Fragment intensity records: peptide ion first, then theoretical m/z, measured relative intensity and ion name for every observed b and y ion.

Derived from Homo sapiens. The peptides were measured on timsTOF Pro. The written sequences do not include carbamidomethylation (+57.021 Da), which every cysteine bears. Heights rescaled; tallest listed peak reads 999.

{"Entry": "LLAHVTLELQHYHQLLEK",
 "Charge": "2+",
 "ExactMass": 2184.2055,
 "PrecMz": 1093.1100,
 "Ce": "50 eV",
 "peak_list": [[389.24, 999, "y3"], [435.27, 854, "b4"], [502.32, 772, "y4"], [534.34, 572, "b5"], [635.39, 572, "b6"], [748.47, 627, "b7"], [767.44, 990, "y6"], [877.51, 772, "b8"], [930.50, 708, "y7"], [1067.56, 554, "y8"], [1255.72, 844, "b11"]]}

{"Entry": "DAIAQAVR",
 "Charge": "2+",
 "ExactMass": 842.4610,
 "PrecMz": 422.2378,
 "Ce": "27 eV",
 "peak_list": [[345.22, 390, "y3"], [473.28, 534, "y4"], [544.32, 999, "y5"], [657.40, 723, "y6"], [728.44, 250, "y7"]]}

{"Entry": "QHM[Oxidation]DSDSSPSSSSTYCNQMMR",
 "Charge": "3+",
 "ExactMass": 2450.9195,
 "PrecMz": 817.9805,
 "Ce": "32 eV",
 "peak_list": [[437.20, 999, "y3"], [501.19, 973, "b9^2"], [552.23, 660, "y8^2"], [565.26, 460, "y4"], [631.73, 773, "b12^2"], [839.33, 799, "y6"], [887.32, 400, "b16^2"], [904.31, 478, "b8"], [1073.89, 678, "b19^2"], [1103.44, 478, "y8"], [1190.48, 825, "y9"], [1277.51, 426, "y10"]]}